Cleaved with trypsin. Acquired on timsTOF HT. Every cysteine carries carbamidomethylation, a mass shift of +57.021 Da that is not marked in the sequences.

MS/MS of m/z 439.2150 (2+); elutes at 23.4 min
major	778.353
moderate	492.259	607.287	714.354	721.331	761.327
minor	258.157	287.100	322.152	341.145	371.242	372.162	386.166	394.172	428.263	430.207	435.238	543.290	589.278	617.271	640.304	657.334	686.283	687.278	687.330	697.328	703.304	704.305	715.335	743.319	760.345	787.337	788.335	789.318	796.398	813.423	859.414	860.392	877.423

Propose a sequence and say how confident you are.
VGNDGIM[+15.9949]R [firm, 99%]

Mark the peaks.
[(258.157, "y2-CH4SO"), (287.100, "GND internal"), (322.152, "y2"), (371.242, "y3-CH4SO"), (386.166, "b4"), (428.263, "y4-CH4SO"), (430.207, "precursor-H2O^2+"), (435.238, "y3"), (492.259, "y4"), (543.290, "y5-CH4SO"), (589.278, "y5-H2O"), (607.287, "y5"), (657.334, "y6-CH4SO"), (686.283, "b7-NH3"), (703.304, "b7"), (704.305, "y6-NH3"), (714.354, "y7-CH4SO"), (721.331, "y6"), (760.345, "y7-H2O"), (761.327, "y7-NH3"), (778.353, "y7"), (877.423, "precursor")]

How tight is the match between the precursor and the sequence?
The error is +3.5 ppm relative to the theoretical m/z of 439.2135.

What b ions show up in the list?
b4 and b7.

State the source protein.
Tail fiber protein (A0A6M4B7C7, Pseudomonas phage), residues 120 to 127.

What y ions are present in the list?
y2, y3, y4, y5, y6 and y7.